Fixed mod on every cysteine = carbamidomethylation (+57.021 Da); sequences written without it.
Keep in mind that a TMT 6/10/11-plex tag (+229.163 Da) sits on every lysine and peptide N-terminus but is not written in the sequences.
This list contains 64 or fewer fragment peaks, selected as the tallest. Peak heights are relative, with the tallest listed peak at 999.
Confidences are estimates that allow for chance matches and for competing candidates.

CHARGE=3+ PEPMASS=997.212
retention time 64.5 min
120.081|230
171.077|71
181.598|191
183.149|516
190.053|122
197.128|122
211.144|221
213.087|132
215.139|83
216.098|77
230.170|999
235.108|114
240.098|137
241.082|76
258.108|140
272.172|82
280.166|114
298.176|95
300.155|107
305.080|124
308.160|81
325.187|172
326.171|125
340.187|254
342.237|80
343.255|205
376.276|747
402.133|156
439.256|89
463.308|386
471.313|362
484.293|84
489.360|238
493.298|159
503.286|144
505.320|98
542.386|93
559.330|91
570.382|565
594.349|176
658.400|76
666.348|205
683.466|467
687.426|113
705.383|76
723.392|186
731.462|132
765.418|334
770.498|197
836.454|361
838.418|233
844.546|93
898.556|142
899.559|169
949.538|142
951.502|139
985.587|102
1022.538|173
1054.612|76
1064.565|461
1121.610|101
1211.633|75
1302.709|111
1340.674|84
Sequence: IQVISQSSTELNPIEVAIDEMSK
Certainty: 99%
Mods: only the fixed ones
Monoisotopic mass: 2988.6095 Da
Share of listed intensity explained: 50%
Cleavages seen: 16 of 22
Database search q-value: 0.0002
Protein: Dedicator of cytokinesis 10 (Dock10, A0ABK0KZN9)
Location: 2031-2053
Taxon: Rattus norvegicus
Order taken from the database: S8-E10, L11-E15
Labelled peaks:
230.170,tag ion
376.276,y1+
570.382,b3+
683.466,b4+
463.308,y2+
471.313,b2+
340.187,int(PIE)
838.418,y5+
343.255,b1+
770.498,b5+
723.392,y4+
594.349,y3+
1022.538,y7+
325.187,int(LNP)
898.556,b6+
951.502,y6+
1302.709,b10+
300.155,int(EVA)
985.587,b7+
1121.610,y8+
542.386,a3+
439.256,int(PIEV)
705.383,y4-H2O+
1054.612,b8-H2O+

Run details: Sample species: Rattus norvegicus. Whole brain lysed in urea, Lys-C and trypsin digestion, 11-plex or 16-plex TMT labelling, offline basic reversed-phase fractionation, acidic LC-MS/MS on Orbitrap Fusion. The sample: material: whole brain. Digestion was done with trypsin. Spectra were acquired by HCD fragmentation; the instrument was Orbitrap Fusion.